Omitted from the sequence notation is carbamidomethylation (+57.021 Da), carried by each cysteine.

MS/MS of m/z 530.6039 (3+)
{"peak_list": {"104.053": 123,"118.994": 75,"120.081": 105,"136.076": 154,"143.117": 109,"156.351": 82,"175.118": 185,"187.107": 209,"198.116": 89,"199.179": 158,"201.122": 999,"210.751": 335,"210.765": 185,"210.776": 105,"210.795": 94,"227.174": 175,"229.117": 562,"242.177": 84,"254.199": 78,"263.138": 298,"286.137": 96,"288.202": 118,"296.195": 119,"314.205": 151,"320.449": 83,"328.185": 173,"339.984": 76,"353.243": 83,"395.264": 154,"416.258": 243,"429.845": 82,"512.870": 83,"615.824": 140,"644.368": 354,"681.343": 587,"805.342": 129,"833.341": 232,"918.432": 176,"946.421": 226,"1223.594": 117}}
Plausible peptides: {"DLMDRDSIIDQLR": "99%"}
Molecular formula: C65H112N20O24S | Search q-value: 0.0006 | Protein match: Major antigen-like (LOC116302483, A0A6P8IMP2) | Measured neutral mass: 1588.790 Da | Order not shown by the fragments: D1-L2, D4-S7, I9-D10
Fragment ions:
- imm M, 104.053
- y1, 175.118
- int(II-CO), 199.179
- a2, 201.122
- int(II), 227.174
- b2, 229.117
- y2, 288.202
- int(SII-H2O), 296.195
- int(SII), 314.205
- y3, 416.258
- y10^2, 615.824
- y5, 644.368
- y11^2, 681.343
- a7, 805.342
- b7, 833.341
- a8, 918.432
- b8, 946.421

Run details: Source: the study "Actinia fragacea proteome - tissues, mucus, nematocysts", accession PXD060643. The specimen is from Actinia fragacea. Conditions of this sample: extract: SDT buffer protein extract, trypsin digest. Proteins were subjected to digestion with trypsin. Spectrometer: Q Exactive HF.